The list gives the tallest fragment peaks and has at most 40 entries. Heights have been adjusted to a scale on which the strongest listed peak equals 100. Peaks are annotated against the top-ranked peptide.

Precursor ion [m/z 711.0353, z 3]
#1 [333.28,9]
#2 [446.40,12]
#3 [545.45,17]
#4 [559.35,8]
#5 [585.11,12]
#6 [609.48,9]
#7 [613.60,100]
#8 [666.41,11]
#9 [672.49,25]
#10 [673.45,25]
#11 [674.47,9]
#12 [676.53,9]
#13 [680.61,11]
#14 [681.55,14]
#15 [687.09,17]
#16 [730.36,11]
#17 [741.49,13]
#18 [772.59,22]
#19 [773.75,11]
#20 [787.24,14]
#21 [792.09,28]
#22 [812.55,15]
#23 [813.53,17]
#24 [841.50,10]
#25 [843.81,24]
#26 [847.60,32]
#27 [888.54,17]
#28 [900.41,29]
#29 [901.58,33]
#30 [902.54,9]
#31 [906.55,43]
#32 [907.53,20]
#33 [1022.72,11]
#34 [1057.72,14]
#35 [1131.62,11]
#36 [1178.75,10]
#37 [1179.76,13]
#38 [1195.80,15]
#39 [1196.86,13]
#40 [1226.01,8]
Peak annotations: 333.28 y2, 446.40 y3, 545.45 y4, 559.35 b5, 613.60 y11²⁺, 672.49 b6, 673.45 y5, 674.47 y5 M+1, 680.61 b13²⁺, 687.09 y12²⁺, 730.36 b14²⁺ or y13²⁺, 741.49 b7-H2O, 772.59 y6, 773.75 y6 M+1, 787.24 y14²⁺, 843.81 b16²⁺, 888.54 b8-H2O, 900.41 b17²⁺, 901.58 y7, 902.54 y7 M+1, 906.55 b8, 907.53 b8 M+1, 1057.72 y9, 1131.62 b11
Candidate sequences:
1. VQDSEISFPAGVEVQVLE(cam)K (70%)
Observed mass: 2130.084 Da

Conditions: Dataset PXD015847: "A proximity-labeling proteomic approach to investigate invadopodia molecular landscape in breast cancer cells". The origin of the sample is Homo sapiens. Recorded for this sample: strain: MDA-MB-231; material: cells; extract: avidin pulldown of biotinylated proteins. Enzymatic digestion was performed using trypsin. The spectra were recorded on LTQ Orbitrap Velos. MS2 resolution: low (0.5 m/z tolerance).